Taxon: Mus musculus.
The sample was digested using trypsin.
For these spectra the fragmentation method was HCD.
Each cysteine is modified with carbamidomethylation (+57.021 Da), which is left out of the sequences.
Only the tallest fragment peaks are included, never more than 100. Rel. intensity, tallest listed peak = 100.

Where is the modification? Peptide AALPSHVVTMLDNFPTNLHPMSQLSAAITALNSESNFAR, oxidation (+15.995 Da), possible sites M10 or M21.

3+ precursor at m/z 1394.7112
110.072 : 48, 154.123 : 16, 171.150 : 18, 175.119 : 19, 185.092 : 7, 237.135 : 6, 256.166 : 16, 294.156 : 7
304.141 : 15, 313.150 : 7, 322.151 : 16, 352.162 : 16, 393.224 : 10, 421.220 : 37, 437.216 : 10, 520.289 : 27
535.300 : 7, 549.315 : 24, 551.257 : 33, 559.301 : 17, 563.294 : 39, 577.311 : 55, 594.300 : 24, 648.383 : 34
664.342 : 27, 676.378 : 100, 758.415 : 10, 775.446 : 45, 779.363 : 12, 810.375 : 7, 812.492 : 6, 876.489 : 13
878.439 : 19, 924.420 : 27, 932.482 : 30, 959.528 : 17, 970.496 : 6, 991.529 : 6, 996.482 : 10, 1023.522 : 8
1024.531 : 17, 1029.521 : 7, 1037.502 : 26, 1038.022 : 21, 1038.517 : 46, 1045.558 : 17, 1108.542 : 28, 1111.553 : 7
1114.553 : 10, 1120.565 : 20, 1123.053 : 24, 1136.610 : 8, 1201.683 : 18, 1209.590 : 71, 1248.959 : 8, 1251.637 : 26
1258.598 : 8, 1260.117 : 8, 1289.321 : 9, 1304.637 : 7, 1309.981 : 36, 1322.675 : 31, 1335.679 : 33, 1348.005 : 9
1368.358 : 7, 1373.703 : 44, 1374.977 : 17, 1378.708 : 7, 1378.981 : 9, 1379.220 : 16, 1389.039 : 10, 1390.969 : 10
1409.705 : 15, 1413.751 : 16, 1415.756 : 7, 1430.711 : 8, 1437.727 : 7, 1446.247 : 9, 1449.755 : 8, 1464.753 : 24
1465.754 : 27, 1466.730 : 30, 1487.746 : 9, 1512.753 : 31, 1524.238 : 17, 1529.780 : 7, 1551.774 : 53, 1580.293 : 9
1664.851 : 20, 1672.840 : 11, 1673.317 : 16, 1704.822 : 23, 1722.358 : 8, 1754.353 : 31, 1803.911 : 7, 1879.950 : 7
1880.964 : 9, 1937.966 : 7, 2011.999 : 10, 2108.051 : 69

With the modification on M10 there is a fit to y25 2+ at 1335.679, b14 at 1512.753 and y20 at 2108.051; with it on M21 there is not. M10 carries the modification: AALPSHVVTM[Oxidation]LDNFPTNLHPMSQLSAAITALNSESNFAR.

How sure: good
Annotated peaks: {"imm H": 110.07, "y1": 175.12, "int PS": 185.09, "int HV": 237.14, "b3": 256.17, "int PSH-H2O": 304.14, "int PTN": 313.15, "int PSH": 322.15, "y3": 393.22, "int PSHV": 421.22, "int PSHVV": 520.29, "a6": 549.32, "b6-H2O": 559.30, "int PTNLH": 563.29, "b6": 577.31, "y5": 594.30, "a7": 648.38, "b7": 676.38, "b8": 775.45, "y7": 810.38, "b9": 876.49, "y8": 924.42, "b10-CH4SO": 959.53, "b10": 1023.52, "b19-NH3 2+": 1029.52, "y9": 1037.50, "b19 2+": 1038.02, "b19 2+ isotope": 1038.52, "y10": 1108.54, "y21-NH3 2+": 1114.55, "y21 2+": 1123.05, "b11": 1136.61, "y11": 1209.59, "b12": 1251.64, "y12": 1322.68, "y25 2+": 1335.68, "precursor-NH3 3+": 1389.04, "b27 2+": 1430.71, "y14": 1464.75, "y14 isotope": 1465.75, "b14": 1512.75, "y15": 1551.77, "y29 2+": 1580.29, "y16": 1664.85, "y18": 1879.95, "y18 isotope": 1880.96, "b18": 1937.97, "y37-NH3 2+": 2012.00, "y20": 2108.05}